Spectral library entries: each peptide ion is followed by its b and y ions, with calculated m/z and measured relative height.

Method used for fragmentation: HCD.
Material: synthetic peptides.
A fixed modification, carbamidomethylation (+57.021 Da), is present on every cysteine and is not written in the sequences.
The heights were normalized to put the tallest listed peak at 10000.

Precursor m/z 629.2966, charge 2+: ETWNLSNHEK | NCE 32
147.113  1200 y1+
231.098  1400 b2+
276.155  1200 y2+
413.214  2300 y3+
417.177  300 b3+
421.212  800 y7++
514.251  2400 y8++
527.257  1700 y4+
531.220  500 b4+
564.775  1300 y9++
614.289  10000 y5+
644.304  400 b5+
727.373  5801 y6+
841.416  8101 y7+
845.379  200 b7+
982.438  400 b8+
1027.496  3701 y8+
1111.480  300 b9+

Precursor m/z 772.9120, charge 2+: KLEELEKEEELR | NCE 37
175.119  5973 y1+
242.186  1428 b2+
288.203  8573 y2+
371.229  1948 b3+
402.217  520 y6++
417.246  2857 y3+
500.271  1169 b4+
523.280  779 y8++
546.288  4417 y4+
587.801  909 y9++
613.356  779 b5+
629.314  1169 b10++
652.322  2597 y10++
675.331  5323 y5+
708.864  1298 y11++
742.398  779 b6+
803.426  9480 y6+
932.468  9613 y7+
1045.552  8053 y8+
1128.578  390 b9+
1174.595  6753 y9+
1257.621  520 b10+
1303.638  10000 y10+
1416.722  5193 y11+

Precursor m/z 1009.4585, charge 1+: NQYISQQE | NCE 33
243.109  9199 b2+
276.119  1600 y2+
406.172  10000 b3+
491.210  400 y4+
519.256  1200 b4+
606.288  400 b5+

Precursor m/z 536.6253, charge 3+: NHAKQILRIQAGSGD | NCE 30
134.045  8823 y1+
191.066  10000 y2+
252.109  4119 b2+
278.098  2354 y3+
323.146  1765 b3+
335.120  1177 y4+
403.238  1177 b7++
406.157  1765 y5+
451.241  588 b4+
601.859  3530 b10++
637.378  2354 b11++
665.889  5884 b12++
692.384  588 b6+
709.405  5884 b13++
737.916  2942 b14++

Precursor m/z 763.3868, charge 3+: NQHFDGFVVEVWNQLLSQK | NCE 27
147.113  2151 y1+
362.203  9463 y3+
473.214  1075 b8++
475.287  2688 y4+
508.780  1075 y8++
522.749  2043 b9++
587.270  4194 b10++
588.372  1613 y5+
636.804  1398 b11++
716.430  1827 y6+
729.844  645 b12++
830.473  4946 y7+
846.353  4194 b7+
850.894  1290 b14++
907.436  968 b15++
945.421  7637 b8+
1016.552  10000 y8+
1023.526  860 y17++
1044.490  2366 b9+
1115.621  2795 y9+
1173.532  3979 b10+
1244.663  1936 y10+
1272.601  3440 b11+

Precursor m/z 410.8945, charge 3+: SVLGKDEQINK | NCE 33
147.113  5498 y1+
187.108  6201 b2+
261.156  9102 y2+
357.213  500 b4+
374.240  2800 y3+
429.222  1801 b8++
437.735  3701 y7++
466.246  7900 y8++
502.298  1500 y4+
522.788  4299 y9++
631.341  2700 y5+
746.368  10000 y6+
857.436  200 b8+
874.463  1200 y7+
931.484  3999 y8+

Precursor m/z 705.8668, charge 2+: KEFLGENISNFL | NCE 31
132.102  1899 y1+
258.145  1500 b2+
279.170  10000 y2+
393.213  500 y3+
405.213  2000 b3+
409.706  700 b7++
466.248  700 b8++
480.245  600 y4+
509.764  1100 b9++
518.297  3201 b4+
566.785  500 b10++
575.319  1100 b5+
640.320  3000 b11++
704.361  3899 b6+
818.404  8999 b7+
931.488  7100 b8+
1018.520  3701 b9+
1132.563  9800 b10+
1279.632  700 b11+

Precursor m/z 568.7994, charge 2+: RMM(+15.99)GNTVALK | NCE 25
147.113  7500 y1+
260.197  5000 y2+
331.234  5000 y3+
403.686  5000 b7++
439.205  5000 b8++
806.365  2500 b7+
877.402  10000 b8+
990.486  7500 b9+

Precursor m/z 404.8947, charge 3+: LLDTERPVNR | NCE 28
175.119  200 y1+
227.175  400 b2+
321.196  400 y5++
385.717  100 y6++
436.241  2400 y7++
493.754  10000 y8++
550.296  5498 y9++

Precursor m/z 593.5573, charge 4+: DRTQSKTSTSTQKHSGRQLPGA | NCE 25
244.129  4167 y3+
358.688  833 b6++
409.212  2500 b7++
452.728  1250 b8++
461.746  5835 y9++
501.242  1250 b4+
529.601  2500 b14+++
552.620  1250 y16+++
558.612  1250 b15+++
588.274  3333 b5+
683.863  2500 y13++
710.033  10000 b19+++
716.369  2917 b6+
725.368  4583 b13++
734.387  2084 y14++
777.903  4583 y15++
785.426  2917 y8+
828.427  6250 y16++
922.485  1250 y9+

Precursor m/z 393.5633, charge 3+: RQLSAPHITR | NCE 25
175.119  900 y1+
243.145  800 b4++
263.658  2500 y4++
276.167  2200 y2+
278.664  200 b5++
285.167  500 b2+
312.185  10000 y5++
327.190  400 b6++
347.703  300 y6++
389.251  9502 y3+
391.219  100 y7++
395.720  3701 b7++
398.251  900 b3+
452.262  300 b8++
485.283  1899 b4+
502.785  300 b9++
511.791  300 y9++
526.310  5200 y4+
556.320  9800 b5+
623.362  2700 y5+
653.373  700 b6+
694.399  200 y6+
781.432  300 y7+
790.432  200 b7+
894.516  100 y8+

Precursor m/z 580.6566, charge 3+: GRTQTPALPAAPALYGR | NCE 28
175.119  100 y1+
232.140  200 y2+
321.172  500 b6++
338.692  2900 y6++
356.690  1000 b7++
374.211  700 y7++
395.204  500 y3+
413.233  1600 b8++
443.236  100 b4+
458.256  6099 y9++
461.759  1600 b9++
497.277  700 b10++
508.288  700 y4+
514.798  300 y10++
532.796  600 b11++
544.284  600 b5+
579.325  1000 y5+
676.378  10000 y6+
712.374  5400 b7+
747.415  2600 y7+
783.425  200 b16++
818.452  2000 y8+
825.458  8799 b8+
915.505  7300 y9+
993.548  500 b10+
1028.589  100 y10+
1064.585  1200 b11+

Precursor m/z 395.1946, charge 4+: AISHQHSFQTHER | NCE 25
175.119  300 y1+
185.128  500 b2+
221.114  200 y3++
271.638  200 y4++
304.162  300 y2+
409.201  200 y6++
436.206  1400 y10+++
441.220  700 y3+
452.717  600 y7++
465.217  10000 y11+++
502.911  1400 y12+++
521.247  700 y8++
542.268  1100 y4+
585.276  500 y9++
653.805  200 y10++
670.327  700 y5+
697.321  300 y11++
817.395  300 y6+
904.427  300 y7+